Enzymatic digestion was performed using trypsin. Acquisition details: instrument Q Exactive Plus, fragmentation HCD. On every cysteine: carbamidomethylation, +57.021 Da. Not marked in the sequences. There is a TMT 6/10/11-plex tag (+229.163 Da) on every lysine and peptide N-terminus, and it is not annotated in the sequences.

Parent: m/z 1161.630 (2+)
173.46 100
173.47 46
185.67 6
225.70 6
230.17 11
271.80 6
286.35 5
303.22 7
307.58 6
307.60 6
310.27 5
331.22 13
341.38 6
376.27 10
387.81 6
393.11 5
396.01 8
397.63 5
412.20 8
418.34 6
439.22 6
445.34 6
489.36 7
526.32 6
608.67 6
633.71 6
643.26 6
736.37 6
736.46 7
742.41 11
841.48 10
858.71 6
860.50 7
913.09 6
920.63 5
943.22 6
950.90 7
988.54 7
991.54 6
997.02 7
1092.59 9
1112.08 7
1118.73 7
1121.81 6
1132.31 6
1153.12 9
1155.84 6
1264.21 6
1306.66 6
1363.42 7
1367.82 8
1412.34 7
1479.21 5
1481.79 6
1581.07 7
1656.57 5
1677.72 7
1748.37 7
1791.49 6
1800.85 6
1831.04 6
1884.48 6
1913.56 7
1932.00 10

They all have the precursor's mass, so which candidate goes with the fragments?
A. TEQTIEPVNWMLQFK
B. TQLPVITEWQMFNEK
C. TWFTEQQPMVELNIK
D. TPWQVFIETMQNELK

D, peptide TPWQVFIETMQNELK.

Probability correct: 99%
Marked peaks: 230.17 intact tag; 303.22 a1; 331.22 b1; 376.27 y1; 489.36 y2; 742.41 b4; 841.48 b5; 860.50 y5; 988.54 b6; 991.54 y6; 1092.59 y7; 1153.12 precursor-NH3²⁺; 1481.79 y10